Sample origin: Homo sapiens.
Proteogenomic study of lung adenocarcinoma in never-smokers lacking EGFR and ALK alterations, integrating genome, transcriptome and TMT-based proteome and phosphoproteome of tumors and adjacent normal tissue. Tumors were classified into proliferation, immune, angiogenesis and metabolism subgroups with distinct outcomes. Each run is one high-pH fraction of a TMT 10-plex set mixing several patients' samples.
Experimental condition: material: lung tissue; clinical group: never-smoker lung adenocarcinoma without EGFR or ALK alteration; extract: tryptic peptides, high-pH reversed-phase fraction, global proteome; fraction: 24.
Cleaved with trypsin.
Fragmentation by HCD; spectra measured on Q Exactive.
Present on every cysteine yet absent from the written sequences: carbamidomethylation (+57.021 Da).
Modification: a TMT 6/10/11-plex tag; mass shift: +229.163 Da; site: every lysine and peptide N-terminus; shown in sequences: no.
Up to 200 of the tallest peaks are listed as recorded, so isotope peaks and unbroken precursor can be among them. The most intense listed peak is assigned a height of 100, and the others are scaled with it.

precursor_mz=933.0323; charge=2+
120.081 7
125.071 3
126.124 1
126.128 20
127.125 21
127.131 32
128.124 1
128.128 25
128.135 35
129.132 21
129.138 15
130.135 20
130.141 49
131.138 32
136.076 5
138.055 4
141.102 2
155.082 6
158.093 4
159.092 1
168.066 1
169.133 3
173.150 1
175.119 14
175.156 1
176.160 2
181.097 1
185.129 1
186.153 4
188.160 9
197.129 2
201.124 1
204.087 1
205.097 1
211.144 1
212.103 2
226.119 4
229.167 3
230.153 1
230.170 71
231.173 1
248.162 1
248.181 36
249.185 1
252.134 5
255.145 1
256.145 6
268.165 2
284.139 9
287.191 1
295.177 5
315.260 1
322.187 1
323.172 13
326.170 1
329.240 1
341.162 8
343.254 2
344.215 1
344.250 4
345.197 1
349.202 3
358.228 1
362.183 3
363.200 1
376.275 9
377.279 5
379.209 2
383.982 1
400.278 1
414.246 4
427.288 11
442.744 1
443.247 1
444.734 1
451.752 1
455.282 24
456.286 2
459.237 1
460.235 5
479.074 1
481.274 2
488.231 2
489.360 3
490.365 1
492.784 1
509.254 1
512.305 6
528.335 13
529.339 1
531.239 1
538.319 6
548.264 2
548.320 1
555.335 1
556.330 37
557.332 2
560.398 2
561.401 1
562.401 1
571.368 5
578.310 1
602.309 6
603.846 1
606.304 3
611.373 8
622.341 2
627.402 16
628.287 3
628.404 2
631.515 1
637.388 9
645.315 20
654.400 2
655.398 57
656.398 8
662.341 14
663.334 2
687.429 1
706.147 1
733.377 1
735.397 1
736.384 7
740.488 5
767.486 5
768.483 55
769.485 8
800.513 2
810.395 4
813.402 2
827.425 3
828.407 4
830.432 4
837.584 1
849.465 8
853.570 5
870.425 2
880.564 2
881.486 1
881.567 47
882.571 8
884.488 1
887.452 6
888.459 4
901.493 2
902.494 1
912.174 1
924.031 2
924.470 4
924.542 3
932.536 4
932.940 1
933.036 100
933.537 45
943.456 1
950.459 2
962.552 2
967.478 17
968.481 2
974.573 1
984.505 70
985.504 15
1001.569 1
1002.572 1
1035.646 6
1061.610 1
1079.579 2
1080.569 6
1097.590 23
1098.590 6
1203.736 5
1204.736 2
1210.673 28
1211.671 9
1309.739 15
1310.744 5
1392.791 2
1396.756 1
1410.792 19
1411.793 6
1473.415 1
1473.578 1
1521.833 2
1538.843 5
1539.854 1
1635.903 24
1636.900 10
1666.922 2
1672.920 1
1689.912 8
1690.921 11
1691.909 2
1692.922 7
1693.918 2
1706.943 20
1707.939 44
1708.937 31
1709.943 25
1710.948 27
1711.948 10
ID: PQTVILPGPAPWGFR
Certainty: 99%
Modifications: only the fixed ones
Precursor mass error: -3.3 ppm
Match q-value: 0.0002
Protein match: PDZ and LIM domain protein 3 (PDLIM3, Q53GG5)
Residues: 2-16
Protein's organism: Homo sapiens
Neutral mass: 1864.050 Da
Fragment matches:
* 933.036 = precursor++
* 230.170 = tag ion
* 984.505 = y9
* 655.398 = b4
* 768.483 = b5
* 130.141 = tag reporter
* 881.567 = b6
* 933.537 = precursor++ M+1
* 556.330 = b3
* 128.135 = tag reporter
* 131.138 = tag reporter
* 127.131 = tag reporter
* 1210.673 = y11
* 128.128 = tag reporter
* 455.282 = b2
* 1097.590 = y10
* 129.132 = tag reporter
* 127.125 = tag reporter
* 130.135 = tag reporter
* 645.315 = y5-NH3
* 126.128 = tag reporter
* 1410.792 = y13
* 967.478 = y9-NH3
* 627.402 = a4
* 129.138 = tag reporter
* 1309.739 = y12
* 985.504 = y9 M+1
* 175.119 = y1
* 662.341 = y5
* 528.335 = a3
* 323.172 = internal PGPA
* 427.288 = a2
* 1211.671 = y11 M+1
* 284.139 = internal PW
* 637.388 = b4-H2O
* 656.398 = b4 M+1
* 769.485 = b5 M+1
* 341.162 = internal PWG
* 882.571 = b6 M+1
* 120.081 = imm(F)
* 538.319 = b3-H2O
* 1411.793 = y13 M+1
* 256.145 = internal PW-CO
* 155.082 = internal PG
* 1098.590 = y10 M+1
* 887.452 = y8
* 1035.646 = b8
* 1080.569 = y10-NH3
* 740.488 = a5
* 853.570 = a6
* 252.134 = internal PGP
* 1203.736 = b10
* 1310.744 = y12 M+1
* 1538.843 = y14
* 830.432 = y7
* 158.093 = y1-NH3
* 888.459 = y8 M+1
* 226.119 = internal GPA
* 362.183 = y3-NH3
* 606.304 = internal PGPAPW
* 548.264 = y4-NH3
* 557.332 = b3 M+1
* 379.209 = y3
* 488.231 = internal PWGF
* 870.425 = y8-NH3
* 813.402 = y7-NH3
* 924.031 = precursor-H2O++
* 968.481 = y9-NH3 M+1
* 628.404 = a4 M+1
* 268.165 = internal LPG
* 456.286 = b2 M+1
* 1204.736 = b10 M+1
* 1521.833 = y14-NH3
* 1392.791 = y13-H2O
* 1539.854 = y14 M+1
* 231.173 = tag ion M+1
* 211.144 = internal LP
* 201.124 = internal TV
* 733.377 = y6
* 322.187 = y2
* 509.254 = internal PAPWG
* 126.124 = tag reporter
* 128.124 = tag reporter
* 159.092 = imm(W)
* 205.097 = internal GF
* 529.339 = a3 M+1